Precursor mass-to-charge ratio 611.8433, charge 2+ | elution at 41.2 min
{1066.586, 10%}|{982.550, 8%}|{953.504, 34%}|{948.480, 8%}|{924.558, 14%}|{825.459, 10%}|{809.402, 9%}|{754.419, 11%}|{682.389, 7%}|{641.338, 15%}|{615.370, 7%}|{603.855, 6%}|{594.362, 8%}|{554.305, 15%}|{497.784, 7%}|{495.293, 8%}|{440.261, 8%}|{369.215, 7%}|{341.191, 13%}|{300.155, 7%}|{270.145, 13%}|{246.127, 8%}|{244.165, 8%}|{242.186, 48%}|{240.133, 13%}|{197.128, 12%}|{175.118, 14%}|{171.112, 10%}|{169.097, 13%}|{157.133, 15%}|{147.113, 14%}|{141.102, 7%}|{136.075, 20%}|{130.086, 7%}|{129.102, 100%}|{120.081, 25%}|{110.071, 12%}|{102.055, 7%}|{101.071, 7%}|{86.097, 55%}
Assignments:
147.11	y1
341.19	y3
440.26	y4
682.39	y6
953.50	y9
1066.59	y10
130.09	y1-NH3
129.10	a1
242.19	a2
171.11	int. LG
86.10	Imm-L/I
102.06	Imm-E
110.07	Imm-H
Match: (cam)-VLGDVIEVHGK, 0.90
Modified residues: carbamidomethylation on the N-terminus
Elemental formula: C54H91N15O17
Calculated mass: 1221.6717 Da
Backbone bonds with an ion: 6 of 10
Neutral mass: 1221.672 Da
Residues whose order the peaks leave open: G3-V5, I6-E7, H9-G10

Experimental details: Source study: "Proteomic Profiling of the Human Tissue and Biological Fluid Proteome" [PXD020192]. Taxonomy: Homo sapiens. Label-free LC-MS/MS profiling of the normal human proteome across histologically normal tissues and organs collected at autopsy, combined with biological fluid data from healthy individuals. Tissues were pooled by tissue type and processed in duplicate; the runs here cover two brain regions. Sample details: material: frontal cortex; clinical group: normal. Peptides were generated by digestion with trypsin. Fragment spectra were generated by HCD and measured on Q Exactive HF.